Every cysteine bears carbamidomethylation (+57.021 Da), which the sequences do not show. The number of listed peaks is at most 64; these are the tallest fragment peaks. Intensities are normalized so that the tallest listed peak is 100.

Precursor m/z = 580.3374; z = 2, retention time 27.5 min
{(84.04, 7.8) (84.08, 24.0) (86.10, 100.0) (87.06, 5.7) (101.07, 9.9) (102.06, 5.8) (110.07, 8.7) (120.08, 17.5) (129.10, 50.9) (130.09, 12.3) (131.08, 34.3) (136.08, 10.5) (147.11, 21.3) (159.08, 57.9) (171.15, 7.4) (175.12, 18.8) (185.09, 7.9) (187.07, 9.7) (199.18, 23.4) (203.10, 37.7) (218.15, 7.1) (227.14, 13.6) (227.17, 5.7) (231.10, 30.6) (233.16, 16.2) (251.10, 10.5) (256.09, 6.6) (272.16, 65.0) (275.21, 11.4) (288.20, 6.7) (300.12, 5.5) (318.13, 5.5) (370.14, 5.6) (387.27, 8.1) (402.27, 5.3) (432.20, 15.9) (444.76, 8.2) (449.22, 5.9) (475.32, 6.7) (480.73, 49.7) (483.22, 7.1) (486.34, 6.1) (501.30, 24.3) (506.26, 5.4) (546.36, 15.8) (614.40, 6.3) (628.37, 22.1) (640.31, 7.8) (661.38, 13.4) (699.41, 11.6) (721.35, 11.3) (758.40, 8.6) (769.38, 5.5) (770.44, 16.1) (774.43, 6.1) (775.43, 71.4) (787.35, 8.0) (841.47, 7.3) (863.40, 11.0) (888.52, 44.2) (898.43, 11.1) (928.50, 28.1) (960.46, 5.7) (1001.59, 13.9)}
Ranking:
#1 SALINDASIKK - firm, 99%
Modified residues: none
Formula: C50H90N14O17
Monoisotopic mass: 1158.6608 Da
Mass error: -0.5 ppm
Residues whose order the peaks leave open: S1-A2, S8-I9
Assigned peaks: {"imm(K-NH3)": 84.08, "imm(L/I)": 86.10, "imm(N)": 87.06, "y1-H2O+": 129.10, "y1-NH3+": 130.09, "a2+": 131.08, "y1+": 147.11, "b2+": 159.08, "int(DA)": 187.07, "int(LI-CO)": 199.18, "int(LI)": 227.17, "b3+": 272.16, "y2+": 275.21, "y8++": 444.76, "y4+": 475.32, "y9++": 501.30, "y5+": 546.36, "y6+": 661.38, "y7-NH3+": 758.40, "y7+": 775.43, "y8+": 888.52, "y9+": 1001.59}

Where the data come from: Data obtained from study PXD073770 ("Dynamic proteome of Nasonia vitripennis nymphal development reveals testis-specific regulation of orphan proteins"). Species: Nasonia vitripennis. Digestion protease: trypsin. Run on Q Exactive HF.